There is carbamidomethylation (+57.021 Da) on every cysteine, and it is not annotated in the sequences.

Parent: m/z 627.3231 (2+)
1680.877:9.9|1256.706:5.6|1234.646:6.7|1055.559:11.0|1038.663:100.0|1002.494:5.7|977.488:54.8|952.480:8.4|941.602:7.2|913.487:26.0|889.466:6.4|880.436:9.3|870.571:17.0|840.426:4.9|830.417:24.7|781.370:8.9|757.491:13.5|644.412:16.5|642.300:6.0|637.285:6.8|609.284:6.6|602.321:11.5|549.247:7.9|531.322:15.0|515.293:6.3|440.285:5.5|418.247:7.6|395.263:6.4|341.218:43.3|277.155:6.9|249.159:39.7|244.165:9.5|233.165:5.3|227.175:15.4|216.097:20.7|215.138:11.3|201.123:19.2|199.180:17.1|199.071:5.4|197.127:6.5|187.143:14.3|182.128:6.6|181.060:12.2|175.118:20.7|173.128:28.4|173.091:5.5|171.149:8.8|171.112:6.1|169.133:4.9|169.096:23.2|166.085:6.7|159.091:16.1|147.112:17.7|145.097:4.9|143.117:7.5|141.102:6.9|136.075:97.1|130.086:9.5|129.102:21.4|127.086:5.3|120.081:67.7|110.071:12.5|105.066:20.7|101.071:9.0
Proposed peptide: YLFGWM[+15.9949]VPPK
How sure: firm, 99%
Elemental formula: C63H88N12O13S
Calculated mass: 1252.6315 Da
Precursor error: +0.2 ppm
Backbone bonds with an ion: 6 of 9
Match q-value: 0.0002
From protein: Delta(24)-sterol reductase (DHCR24, Q15392)
Position in protein: 353-362
Organism: Homo sapiens
Precursor neutral mass: 1252.632 Da
Order taken from the database: Y1-L2, G4-M6
Peak identities: 136.075 [immonium Y], 120.081 [immonium F], 977.488 [y8], 341.218 [y3], 249.159 [a2], 913.487 [y8-CH4SO], 830.417 [y7], 129.102 [y1-H2O], 147.112 [y1], 159.091 [immonium W], 244.165 [y2], 130.086 [y1-NH3], 277.155 [b2], 440.285 [y4]

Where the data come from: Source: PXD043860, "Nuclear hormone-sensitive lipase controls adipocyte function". Species of origin: Homo sapiens. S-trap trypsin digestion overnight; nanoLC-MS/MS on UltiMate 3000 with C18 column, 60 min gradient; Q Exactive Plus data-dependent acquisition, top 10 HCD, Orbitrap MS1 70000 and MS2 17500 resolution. Proteolytic enzyme: trypsin. The software merged each recognised isotope cluster into one peak at charge 1.